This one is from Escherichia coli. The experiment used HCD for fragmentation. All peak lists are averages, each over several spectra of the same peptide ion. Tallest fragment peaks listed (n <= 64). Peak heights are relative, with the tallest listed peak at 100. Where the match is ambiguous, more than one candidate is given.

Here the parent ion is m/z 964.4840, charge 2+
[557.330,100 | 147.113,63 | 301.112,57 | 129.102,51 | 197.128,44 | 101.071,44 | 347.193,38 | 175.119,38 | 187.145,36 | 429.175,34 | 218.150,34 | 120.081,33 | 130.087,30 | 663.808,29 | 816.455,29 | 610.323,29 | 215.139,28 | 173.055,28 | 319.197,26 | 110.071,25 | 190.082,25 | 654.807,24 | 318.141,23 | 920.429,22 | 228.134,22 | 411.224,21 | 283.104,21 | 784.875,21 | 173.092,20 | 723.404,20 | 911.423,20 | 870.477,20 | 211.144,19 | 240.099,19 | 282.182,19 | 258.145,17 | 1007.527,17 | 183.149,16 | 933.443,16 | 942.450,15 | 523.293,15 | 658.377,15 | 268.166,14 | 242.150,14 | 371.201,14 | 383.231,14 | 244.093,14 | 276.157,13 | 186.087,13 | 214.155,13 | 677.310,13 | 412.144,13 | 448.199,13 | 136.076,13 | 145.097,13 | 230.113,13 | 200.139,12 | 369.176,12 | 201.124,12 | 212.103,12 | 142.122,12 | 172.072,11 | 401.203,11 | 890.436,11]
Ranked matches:
1) DGQQLN[Deamidated]LDNIGTTPLAEK 55%
2) DGQQLNLDN[Deamidated]IGTTPLAEK 40%
The fragments leave the site open.
Peak assignments, taking the likeliest candidate: [(101.071, "Q immonium"), (129.102, "y_1-H2O"), (130.087, "y_1-NH3"), (147.113, "y_1"), (173.055, "b_2"), (258.145, "y_2-H2O"), (276.157, "y_2"), (282.182, "int(PLA)"), (283.104, "b_3-H2O"), (301.112, "b_3"), (347.193, "y_3"), (383.231, "int(TPLA)"), (411.224, "int(PLAE)"), (412.144, "b_4-NH3"), (429.175, "b_4"), (557.330, "y_5"), (658.377, "y_6"), (816.455, "y_8")]
Another precursor seems to contribute: LTADQTQYHFLSGFTAK/2 at m/z 964.48, with b_2 215.139, y_2 218.150, y_3 319.197, b_4 401.203, y_5 523.293, y_6 610.323, y_7 723.404, y_8 870.477, y_9 1007.527